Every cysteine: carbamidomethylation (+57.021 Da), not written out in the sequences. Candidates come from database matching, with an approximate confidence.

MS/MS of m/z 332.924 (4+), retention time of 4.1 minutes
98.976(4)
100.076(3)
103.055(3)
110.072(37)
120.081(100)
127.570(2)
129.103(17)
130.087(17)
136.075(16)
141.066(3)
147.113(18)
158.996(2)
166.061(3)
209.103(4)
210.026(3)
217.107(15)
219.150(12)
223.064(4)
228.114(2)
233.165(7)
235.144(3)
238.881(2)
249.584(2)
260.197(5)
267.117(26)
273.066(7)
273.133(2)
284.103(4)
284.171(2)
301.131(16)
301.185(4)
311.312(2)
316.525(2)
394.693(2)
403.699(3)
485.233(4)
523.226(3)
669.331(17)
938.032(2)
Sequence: LFVYHAENAHK 99%
Mods: none | Elemental formula: C62H89N17O16 | Calculated mass: 1327.6673 Da | Explained intensity: 69% | Bonds covered: 5 of 10 | From protein: Protoporphyrinogen IX oxidase (HP_1484, O26018) | Location: 32-42 | Protein's organism: Helicobacter pylori | Order not shown by the fragments: L1-V3, A6-A9
Identified fragments:
98.976(4) [n/a]
100.076(3) [n/a]
103.055(3) [n/a]
110.072(37) [imm. H]
120.081(100) [imm. F]
127.570(2) [n/a]
129.103(17) [y(1)-H2O]
130.087(17) [y(1)-NH3]
136.075(16) [imm. Y]
141.066(3) [n/a]
147.113(18) [y(1)]
158.996(2) [n/a]
166.061(3) [n/a]
209.103(4) [internal HA]
210.026(3) [n/a]
217.107(15) [n/a]
219.150(12) [n/a]
223.064(4) [n/a]
228.114(2) [n/a]
233.165(7) [a(2)]
235.144(3) [n/a]
238.881(2) [n/a]
249.584(2) [n/a]
260.197(5) [n/a]
267.117(26) [n/a]
273.066(7) [n/a]
273.133(2) [internal YH-CO]
284.103(4) [n/a]
284.171(2) [y(2)]
301.131(16) [internal YH]
301.185(4) [n/a]
311.312(2) [n/a]
316.525(2) [n/a]
394.693(2) [y(7)-H2O 2+]
403.699(3) [y(7) 2+]
485.233(4) [y(8) 2+]
523.226(3) [n/a]
669.331(17) [y(6)]
938.032(2) [n/a]

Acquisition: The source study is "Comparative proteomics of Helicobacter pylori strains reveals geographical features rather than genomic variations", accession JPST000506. The proteins underwent trypsin digestion.